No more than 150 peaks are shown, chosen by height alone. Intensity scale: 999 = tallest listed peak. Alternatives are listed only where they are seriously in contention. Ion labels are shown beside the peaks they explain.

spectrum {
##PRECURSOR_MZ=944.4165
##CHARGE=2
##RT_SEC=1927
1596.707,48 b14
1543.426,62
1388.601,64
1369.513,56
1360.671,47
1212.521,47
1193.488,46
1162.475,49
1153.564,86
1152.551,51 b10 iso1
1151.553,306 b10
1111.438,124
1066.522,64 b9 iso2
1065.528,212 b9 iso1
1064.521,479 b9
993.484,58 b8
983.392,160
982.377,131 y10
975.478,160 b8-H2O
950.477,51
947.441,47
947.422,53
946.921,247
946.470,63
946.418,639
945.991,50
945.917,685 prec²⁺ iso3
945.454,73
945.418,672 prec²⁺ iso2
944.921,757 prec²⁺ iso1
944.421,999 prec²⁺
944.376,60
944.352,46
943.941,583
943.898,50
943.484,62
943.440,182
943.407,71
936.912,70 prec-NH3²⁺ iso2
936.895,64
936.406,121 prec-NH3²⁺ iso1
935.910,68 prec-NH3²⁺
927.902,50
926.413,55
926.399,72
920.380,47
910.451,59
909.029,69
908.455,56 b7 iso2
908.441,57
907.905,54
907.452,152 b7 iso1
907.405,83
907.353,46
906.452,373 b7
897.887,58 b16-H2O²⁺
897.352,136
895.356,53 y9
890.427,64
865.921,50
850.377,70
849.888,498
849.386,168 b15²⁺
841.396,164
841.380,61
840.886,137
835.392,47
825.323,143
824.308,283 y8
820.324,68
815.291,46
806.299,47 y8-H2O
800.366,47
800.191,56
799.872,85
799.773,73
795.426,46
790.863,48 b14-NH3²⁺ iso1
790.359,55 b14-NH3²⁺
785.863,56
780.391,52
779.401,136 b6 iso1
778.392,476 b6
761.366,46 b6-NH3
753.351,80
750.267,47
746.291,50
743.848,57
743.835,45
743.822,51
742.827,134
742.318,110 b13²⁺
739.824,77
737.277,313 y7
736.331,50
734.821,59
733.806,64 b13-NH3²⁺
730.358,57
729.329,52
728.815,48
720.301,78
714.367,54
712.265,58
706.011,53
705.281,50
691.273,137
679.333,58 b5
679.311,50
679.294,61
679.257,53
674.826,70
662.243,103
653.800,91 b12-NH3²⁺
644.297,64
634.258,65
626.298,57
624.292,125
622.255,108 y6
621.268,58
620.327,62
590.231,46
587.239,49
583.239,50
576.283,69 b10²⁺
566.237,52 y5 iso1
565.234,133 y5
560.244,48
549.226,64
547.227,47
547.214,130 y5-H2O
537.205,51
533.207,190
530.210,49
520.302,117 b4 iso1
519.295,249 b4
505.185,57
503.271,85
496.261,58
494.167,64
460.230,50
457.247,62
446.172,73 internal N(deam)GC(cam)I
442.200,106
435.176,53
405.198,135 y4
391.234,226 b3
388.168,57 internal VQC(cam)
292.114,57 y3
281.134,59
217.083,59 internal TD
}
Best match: KYVQC(cam)VQSASN(deam)GC(cam)ITDG
Probability correct: 0.98
Runners-up: none
Intensity explained: 50%
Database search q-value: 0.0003
Neutral mass: 1886.818 Da
Order not fixed by the main ion series: K1-V3, D16-G17

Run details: In terms of species, the sample is from Adineta vaga. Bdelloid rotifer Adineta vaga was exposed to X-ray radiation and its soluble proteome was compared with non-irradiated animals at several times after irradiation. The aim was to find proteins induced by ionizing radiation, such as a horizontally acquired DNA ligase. Sample conditions: material: whole animal soluble protein extract. The proteins had been digested by trypsin. MS used: timsTOF Pro.